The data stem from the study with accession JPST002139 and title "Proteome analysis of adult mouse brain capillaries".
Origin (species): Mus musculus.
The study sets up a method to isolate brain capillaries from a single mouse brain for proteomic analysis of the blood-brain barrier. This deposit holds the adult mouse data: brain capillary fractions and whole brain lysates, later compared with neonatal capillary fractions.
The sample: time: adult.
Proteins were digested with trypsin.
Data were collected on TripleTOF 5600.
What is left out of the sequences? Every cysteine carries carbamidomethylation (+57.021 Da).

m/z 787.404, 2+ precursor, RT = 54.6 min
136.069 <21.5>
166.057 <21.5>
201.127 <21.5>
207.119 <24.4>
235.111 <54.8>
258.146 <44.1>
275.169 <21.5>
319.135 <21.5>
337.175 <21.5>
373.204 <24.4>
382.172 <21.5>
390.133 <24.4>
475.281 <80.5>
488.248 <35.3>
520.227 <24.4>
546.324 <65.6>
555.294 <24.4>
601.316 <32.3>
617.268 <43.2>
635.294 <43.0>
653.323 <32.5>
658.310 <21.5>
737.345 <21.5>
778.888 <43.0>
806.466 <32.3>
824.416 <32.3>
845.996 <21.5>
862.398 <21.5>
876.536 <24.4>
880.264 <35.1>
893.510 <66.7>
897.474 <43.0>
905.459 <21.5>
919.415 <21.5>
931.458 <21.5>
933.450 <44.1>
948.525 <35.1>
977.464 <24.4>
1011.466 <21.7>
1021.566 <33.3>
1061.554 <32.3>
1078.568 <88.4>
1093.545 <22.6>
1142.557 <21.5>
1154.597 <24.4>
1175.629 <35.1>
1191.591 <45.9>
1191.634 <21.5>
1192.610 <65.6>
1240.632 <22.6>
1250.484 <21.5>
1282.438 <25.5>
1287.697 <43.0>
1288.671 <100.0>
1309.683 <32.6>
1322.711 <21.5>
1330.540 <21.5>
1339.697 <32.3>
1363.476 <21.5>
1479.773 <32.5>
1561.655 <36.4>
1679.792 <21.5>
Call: AYFNGQSFIASIQK
Estimated confidence: firm, 99%
Next best: none in contention
Calculated mass: 1572.7936 Da | Matched intensity: 36% | Cleavages seen: 9 of 13 | Protein's organism: Mus musculus | Observed mass: 1572.793 Da
Annotated peaks: 275.17 y2, 475.28 y4, 546.32 y5, 806.47 y7, 893.51 y8, 1021.57 y9, 1078.57 y10, 1192.61 y11, 1339.70 y12, 235.11 b2, 382.17 b3, 258.15 y2-NH3, 1061.55 y10-NH3, 1175.63 y11-NH3, 1011.47 b9-NH3, 778.89 prec-NH3++